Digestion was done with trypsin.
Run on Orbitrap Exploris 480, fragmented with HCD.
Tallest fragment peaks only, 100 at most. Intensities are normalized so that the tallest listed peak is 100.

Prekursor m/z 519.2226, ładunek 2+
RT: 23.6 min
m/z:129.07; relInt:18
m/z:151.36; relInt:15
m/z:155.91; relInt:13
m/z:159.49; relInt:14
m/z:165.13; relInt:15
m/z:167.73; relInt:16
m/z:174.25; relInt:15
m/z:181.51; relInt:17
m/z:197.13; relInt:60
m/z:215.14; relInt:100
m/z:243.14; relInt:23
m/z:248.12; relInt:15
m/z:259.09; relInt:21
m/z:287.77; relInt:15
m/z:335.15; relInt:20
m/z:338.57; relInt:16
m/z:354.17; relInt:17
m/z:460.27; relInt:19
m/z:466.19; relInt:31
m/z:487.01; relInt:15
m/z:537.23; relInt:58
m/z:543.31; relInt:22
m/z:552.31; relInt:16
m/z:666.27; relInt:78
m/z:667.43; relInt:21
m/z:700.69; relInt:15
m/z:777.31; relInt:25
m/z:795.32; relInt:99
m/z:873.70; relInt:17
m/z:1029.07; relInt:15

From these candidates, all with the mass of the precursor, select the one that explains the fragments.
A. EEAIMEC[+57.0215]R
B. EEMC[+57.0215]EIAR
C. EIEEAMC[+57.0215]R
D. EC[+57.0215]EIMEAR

Option C: EIEEAMC[+57.0215]R. Tally of matched b and y ions: 2 for A, 1 for B, 6 for C and 0 for D.

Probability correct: 99%
Assignments: y2 (335.15); y3 (466.19); y4 (537.23); y5 (666.27); y6 (795.32); b2 (243.14); y6-H2O (777.31); b3-H2O (354.17); a2 (215.14); EE internal (259.09)